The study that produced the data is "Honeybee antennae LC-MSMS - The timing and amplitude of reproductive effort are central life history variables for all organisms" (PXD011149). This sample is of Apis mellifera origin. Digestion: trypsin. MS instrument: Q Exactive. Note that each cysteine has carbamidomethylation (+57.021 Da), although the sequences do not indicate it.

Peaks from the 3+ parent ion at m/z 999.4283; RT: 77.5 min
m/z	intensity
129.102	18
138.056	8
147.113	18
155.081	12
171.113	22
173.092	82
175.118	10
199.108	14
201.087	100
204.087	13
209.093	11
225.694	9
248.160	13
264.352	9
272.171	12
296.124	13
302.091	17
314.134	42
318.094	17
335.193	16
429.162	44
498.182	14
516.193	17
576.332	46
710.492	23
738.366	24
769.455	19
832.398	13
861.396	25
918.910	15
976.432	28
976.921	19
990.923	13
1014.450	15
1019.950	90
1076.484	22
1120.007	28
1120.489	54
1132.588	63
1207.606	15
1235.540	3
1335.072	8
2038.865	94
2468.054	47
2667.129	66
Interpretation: AEEPTDDSISDDMDDIDAVRDDLQSTK 99%
Share of listed intensity explained: 73%; Protein match: Glutamic acid-rich protein-like isoform X1 (LOC113218605, A0A7M7L0Y6); Residues: 295-321; Taxon: Apis mellifera; Neutral mass: 2995.263 Da; Residues the ladder does not order: A1-E2, P4-D7, M13-D14, D15-D17, A18-D22, L23-Q24
Assigned peaks:
| m/z | ion |
|---|---|
| 129.102 | y1-H2O+ |
| 147.113 | y1+ |
| 171.113 | internal AV |
| 173.092 | a2+ |
| 199.108 | internal PT |
| 201.087 | b2+ |
| 248.160 | y2+ |
| 296.124 | internal PTD-H2O |
| 314.134 | internal PTD |
| 318.094 | internal DDS |
| 335.193 | y3+ |
| 429.162 | internal PTDD |
| 516.193 | internal PTDDS |
| 576.332 | y5+ |
| 738.366 | y13++ |
| 861.396 | y15++ |
| 918.910 | y16++ |
| 976.432 | y17++ |
| 1019.950 | y18++ |
| 1076.484 | y19++ |
| 1120.007 | y20++ |
| 1132.588 | y10+ |
| 2038.865 | y18+ |
| 2667.129 | y24+ |